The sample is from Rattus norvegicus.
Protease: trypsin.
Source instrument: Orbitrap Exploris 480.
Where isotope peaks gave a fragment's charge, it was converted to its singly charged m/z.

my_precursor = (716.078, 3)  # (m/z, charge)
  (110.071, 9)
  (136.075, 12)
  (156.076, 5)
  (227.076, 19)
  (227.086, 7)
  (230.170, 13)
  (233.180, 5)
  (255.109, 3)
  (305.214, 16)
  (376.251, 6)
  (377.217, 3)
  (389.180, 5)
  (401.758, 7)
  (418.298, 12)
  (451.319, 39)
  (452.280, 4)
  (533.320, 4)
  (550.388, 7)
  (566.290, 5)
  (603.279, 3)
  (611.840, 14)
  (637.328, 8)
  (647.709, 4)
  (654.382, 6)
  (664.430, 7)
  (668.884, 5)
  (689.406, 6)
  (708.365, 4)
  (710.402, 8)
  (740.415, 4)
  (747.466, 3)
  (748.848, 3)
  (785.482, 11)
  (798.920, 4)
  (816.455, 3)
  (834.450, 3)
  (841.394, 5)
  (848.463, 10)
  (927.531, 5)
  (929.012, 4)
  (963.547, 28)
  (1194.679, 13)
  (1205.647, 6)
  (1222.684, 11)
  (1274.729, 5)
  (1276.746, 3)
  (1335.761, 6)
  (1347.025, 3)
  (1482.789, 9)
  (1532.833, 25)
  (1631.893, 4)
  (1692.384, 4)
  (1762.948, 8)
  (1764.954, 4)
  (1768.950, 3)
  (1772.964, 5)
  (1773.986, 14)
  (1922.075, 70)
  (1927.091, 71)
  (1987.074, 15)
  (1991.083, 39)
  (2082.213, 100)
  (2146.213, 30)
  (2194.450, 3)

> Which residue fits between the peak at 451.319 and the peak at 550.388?
Difference 99.069, in line with valine (V) (residue mass 99.068).

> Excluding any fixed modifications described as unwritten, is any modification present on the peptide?
Yes. Reportable: a TMTpro tag on the N-terminus, oxidation on M9 and a TMTpro tag on K12.

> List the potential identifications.
(tmtpro)-LLRDYQELM(ox)NVK(tmtpro) (0.99)

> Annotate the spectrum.
y(1) at 451.319, precursor at 2146.213, b(10)-CH4SO at 1532.833, whole tag at 305.214, b(7)²⁺ at 611.840, a(7) at 1194.679, b(1) at 418.298, imm Y at 136.075, b(7) at 1222.684, b(4)-NH3 at 785.482, b(11)²⁺ at 848.463, b(9) at 1482.789, precursor-NH3³⁺ at 710.402, y(3) at 664.430, b(4)²⁺ at 401.758, y(2) at 550.388, b(8) at 1335.761, b(7)-NH3 at 1205.647, b(10)²⁺ at 798.920, y(4)-CH4SO at 747.466